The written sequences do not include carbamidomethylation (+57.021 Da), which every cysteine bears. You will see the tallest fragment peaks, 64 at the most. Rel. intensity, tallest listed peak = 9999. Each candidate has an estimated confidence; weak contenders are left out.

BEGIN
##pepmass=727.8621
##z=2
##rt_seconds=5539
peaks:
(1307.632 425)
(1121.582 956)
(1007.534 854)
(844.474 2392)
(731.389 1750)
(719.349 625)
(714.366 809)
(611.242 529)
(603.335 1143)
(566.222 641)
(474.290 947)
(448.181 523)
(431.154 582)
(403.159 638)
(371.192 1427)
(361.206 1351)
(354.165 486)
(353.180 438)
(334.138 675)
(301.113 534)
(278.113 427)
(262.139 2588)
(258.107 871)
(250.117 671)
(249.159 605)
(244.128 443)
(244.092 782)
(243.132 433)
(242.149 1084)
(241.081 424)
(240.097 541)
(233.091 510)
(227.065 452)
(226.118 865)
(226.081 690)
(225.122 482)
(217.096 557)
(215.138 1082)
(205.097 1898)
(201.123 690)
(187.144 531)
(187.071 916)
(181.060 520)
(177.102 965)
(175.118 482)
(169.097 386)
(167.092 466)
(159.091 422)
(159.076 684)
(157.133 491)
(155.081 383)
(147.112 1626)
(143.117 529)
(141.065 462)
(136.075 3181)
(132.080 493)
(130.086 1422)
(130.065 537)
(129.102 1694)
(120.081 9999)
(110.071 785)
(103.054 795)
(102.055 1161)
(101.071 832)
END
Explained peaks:
y_1 147.112
y_2 262.139
y_3 361.206
y_4 474.290
y_5 603.335
y_6 731.389
y_7 844.474
y_8 1007.534
y_9 1121.582
y_11 1307.632
b_2 205.097
b_3 334.138
b_4 448.181
b_5 611.242
y_1-H2O 129.102
y_1-NH3 130.086
y_2-H2O 244.128
y_6-NH3 714.366
b_4-NH3 431.154
a_2 177.102
parent-NH3++ 719.349
internal GE-CO 159.076
internal GE 187.071
internal EL-CO 215.138
internal EL-H2O 225.122
internal EN-H2O 226.081
internal QE-H2O 240.097
internal IQ 242.149
internal EL 243.132
internal EN 244.092
internal NY-CO 250.117
internal QE 258.107
internal NY 278.113
internal GEN 301.113
internal IQE-H2O 353.180
internal IQE 371.192
imm(Q) 101.071
imm(E) 102.055
imm(F) 120.081
imm(Y) 136.075
Peptide: FGENYIQELVDK
Assignment confidence: 99%
Mods: none
Formula: C66H99N15O22
Taxon: Brugia malayi
Neutral mass: 1453.710 Da
Order not shown by the fragments: none

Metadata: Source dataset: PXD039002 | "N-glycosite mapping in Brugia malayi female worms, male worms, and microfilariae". Sample from Brugia malayi. Proteins were subjected to digestion with trypsin. The peptide ions were fragmented by HCD; the mass spectrometer was Q Exactive.